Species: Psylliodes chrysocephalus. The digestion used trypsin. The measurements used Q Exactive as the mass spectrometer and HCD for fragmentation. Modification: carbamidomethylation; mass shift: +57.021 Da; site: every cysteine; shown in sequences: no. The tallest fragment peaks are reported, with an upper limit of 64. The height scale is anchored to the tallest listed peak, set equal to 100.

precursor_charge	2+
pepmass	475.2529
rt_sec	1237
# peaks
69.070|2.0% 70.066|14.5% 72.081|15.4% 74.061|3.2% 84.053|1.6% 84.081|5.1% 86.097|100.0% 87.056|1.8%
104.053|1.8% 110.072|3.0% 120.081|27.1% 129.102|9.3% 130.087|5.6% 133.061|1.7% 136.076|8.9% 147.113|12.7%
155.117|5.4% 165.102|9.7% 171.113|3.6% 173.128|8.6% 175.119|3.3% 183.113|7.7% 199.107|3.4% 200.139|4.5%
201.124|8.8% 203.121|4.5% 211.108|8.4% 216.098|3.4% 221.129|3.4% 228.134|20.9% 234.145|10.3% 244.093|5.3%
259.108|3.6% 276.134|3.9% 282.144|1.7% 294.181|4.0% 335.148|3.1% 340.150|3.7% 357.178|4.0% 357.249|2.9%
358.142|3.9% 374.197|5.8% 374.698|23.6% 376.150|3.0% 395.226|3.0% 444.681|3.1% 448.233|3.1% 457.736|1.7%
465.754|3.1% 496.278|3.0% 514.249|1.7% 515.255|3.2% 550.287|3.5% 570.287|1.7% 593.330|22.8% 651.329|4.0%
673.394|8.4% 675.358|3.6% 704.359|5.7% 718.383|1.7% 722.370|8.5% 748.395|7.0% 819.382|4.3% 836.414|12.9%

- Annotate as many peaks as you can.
  147.113 (y1); 294.181 (y2); 395.226 (y3); 496.278 (y4); 593.330 (y5); 722.370 (y6); 836.414 (y7); 228.134 (b2); 357.178 (b3); 129.102 (y1-18); 130.087 (y1-17); 704.359 (y6-18); 819.382 (y7-17); 211.108 (b2-17); 340.150 (b3-17); 200.139 (a2); 171.113 (int(PT-28)); 199.107 (int(PT)); 216.098 (int(NE-28)); 244.093 (int(NE)); 70.066 (immonium P); 74.061 (immonium T); 84.081 (immonium K-17); 86.097 (immonium L/I); 87.056 (immonium N); 120.081 (immonium F)

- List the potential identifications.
  INEPTTFK (0.99)

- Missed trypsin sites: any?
  No missed cleavages.

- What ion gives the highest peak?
  Identity of m/z 86.097: immonium L/I - the immonium ion of leucine or isoleucine.

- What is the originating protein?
  non-specific serine/threonine protein kinase (PSYICH_LOCUS4557, A0A9P0CR31), residues 2119 to 2126.